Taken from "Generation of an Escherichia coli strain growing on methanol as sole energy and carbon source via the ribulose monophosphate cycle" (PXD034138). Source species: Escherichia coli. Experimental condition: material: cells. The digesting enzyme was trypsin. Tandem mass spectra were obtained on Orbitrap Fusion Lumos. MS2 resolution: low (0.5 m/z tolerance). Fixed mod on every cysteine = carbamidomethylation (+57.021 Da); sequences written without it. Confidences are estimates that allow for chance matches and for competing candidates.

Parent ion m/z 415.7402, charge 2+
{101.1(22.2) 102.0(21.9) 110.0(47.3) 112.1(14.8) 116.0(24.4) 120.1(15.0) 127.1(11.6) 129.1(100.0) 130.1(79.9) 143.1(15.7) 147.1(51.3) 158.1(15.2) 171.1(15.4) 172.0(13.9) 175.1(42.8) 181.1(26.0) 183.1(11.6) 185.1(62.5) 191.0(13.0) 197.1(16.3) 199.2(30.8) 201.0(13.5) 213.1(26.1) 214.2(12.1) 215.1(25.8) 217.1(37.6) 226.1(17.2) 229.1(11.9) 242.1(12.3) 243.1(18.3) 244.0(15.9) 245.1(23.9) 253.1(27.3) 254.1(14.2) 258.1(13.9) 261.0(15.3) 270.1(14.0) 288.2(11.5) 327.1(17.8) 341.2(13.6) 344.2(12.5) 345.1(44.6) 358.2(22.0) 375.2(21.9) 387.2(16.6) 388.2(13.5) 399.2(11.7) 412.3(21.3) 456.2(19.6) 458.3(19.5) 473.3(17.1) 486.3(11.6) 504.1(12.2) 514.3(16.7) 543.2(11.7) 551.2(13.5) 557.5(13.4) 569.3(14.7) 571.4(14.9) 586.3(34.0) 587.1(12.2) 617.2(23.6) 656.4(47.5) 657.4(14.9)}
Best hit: DELRGLK
Reliability: 90%
Also possible: none close
Monoisotopic mass: 829.4658 Da
Precursor error: +0.1 ppm
Bond coverage: 5 of 6
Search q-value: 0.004
Neutral mass: 829.466 Da
Ion assignments:
- y1-H2O, 129.1
- y1, 147.1
- a2, 217.1
- b2, 245.1
- b3, 358.2
- y4, 473.3
- b4, 514.3
- b5, 571.4
- y5, 586.3